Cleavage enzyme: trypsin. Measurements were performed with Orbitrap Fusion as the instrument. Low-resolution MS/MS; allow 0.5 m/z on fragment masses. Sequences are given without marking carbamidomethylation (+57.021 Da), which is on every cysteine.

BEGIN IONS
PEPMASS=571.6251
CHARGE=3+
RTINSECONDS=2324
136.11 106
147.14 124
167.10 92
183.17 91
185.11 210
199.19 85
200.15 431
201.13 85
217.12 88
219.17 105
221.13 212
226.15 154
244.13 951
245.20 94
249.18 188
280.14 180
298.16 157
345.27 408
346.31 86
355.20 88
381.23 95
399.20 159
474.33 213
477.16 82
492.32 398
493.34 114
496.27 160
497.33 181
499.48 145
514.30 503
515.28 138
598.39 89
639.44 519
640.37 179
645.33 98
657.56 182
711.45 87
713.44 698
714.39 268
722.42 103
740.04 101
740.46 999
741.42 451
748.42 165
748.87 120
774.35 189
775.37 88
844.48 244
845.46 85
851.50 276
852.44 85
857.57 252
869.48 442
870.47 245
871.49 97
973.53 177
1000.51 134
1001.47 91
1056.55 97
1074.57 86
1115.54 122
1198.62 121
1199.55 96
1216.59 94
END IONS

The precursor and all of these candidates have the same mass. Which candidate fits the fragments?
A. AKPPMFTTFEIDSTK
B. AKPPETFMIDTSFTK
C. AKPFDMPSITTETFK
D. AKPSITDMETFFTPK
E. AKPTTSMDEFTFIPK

(D)
The b and y ion matches total 3 for A, 2 for B, 4 for C, 18 for D and 5 for E.

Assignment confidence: 0.99
Fragment ions: y6 = 740.46; y2 = 244.13; b7 = 713.44; y5 = 639.44; y6 M+1 = 741.42; y7 = 869.48; b2 = 200.15; y3 = 345.27; y4 = 492.32; y7-H2O = 851.50; b7 M+1 = 714.39; y7 M+1 = 870.47; b8 = 844.48; y4-H2O = 474.33; b5++ = 249.18; b5 = 497.33; y5 M+1 = 640.37; b9 = 973.53; y8 = 1000.51; y1 = 147.14; y9 = 1115.54; y10-H2O = 1198.62; y4 M+1 = 493.34; y6-H2O = 722.42; b10-H2O = 1056.55; y10-H2O M+1 = 1199.55; y10 = 1216.59; b2-NH3 = 183.17; y8 M+1 = 1001.47; b6 = 598.39; b10 = 1074.57; b8 M+1 = 845.46; y7-H2O M+1 = 852.44